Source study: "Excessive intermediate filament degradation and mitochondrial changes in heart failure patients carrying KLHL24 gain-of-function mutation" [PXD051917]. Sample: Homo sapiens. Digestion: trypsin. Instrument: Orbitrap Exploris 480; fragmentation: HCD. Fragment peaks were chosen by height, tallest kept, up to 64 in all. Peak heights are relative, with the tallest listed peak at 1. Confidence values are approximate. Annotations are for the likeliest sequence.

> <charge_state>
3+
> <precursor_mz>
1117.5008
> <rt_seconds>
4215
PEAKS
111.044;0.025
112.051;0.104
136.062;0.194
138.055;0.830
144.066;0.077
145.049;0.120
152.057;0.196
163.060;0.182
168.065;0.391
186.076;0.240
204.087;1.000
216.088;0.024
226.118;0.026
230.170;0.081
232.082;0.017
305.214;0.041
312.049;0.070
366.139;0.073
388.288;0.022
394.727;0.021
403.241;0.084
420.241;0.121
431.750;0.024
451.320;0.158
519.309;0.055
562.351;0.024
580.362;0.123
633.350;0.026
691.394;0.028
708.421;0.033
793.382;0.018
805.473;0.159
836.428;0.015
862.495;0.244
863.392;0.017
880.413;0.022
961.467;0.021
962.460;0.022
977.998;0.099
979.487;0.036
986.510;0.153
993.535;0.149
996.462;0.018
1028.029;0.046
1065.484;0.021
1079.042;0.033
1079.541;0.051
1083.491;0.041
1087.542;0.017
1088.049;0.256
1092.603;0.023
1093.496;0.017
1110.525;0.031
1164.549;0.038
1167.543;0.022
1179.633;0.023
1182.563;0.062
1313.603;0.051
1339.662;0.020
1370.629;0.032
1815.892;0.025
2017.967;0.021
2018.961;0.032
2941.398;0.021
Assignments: 451.32 -> y1, 580.36 -> y2, 708.42 -> y3, 805.47 -> y4, 403.24 -> y4^2+, 862.50 -> y5, 431.75 -> y5^2+, 993.54 -> y6, 1092.60 -> y7, 1179.63 -> y8, 1339.66 -> y9, 420.24 -> b1, 519.31 -> b2, 633.35 -> b3, 793.38 -> b4, 880.41 -> b5, 979.49 -> b6, 1110.53 -> b7, 1167.54 -> b8, 562.35 -> y2-H2O, 691.39 -> y3-NH3, 394.73 -> y4-NH3^2+, 863.39 -> b5-NH3, 961.47 -> b6-H2O, 962.46 -> b6-NH3, 1093.50 -> b7-NH3, 138.06 -> HexNAc fragment, 144.07 -> HexNAc fragment, 168.07 -> HexNAc-2H2O, 186.08 -> HexNAc-H2O, 204.09 -> HexNAc, 366.14 -> HexHexNAc, 986.51 -> Y0^2+, 1088.05 -> Y1^2+, 226.12 -> internal-PQ, 305.21 -> intact tag
Top hit: [+304.2071]-DVN[+1378.4757]C[+57.0215]SVMGPQEK[+304.2071]
Confidence: probable, 90%
Runners-up: n/a
Precursor mass error: -0.1 ppm; Share of listed intensity explained: 74%; Backbone bonds with an ion: 11 of 11; Protein match: Dipeptidyl peptidase 1 (CTSC, P53634); Residues: 51-62; Protein's organism: Homo sapiens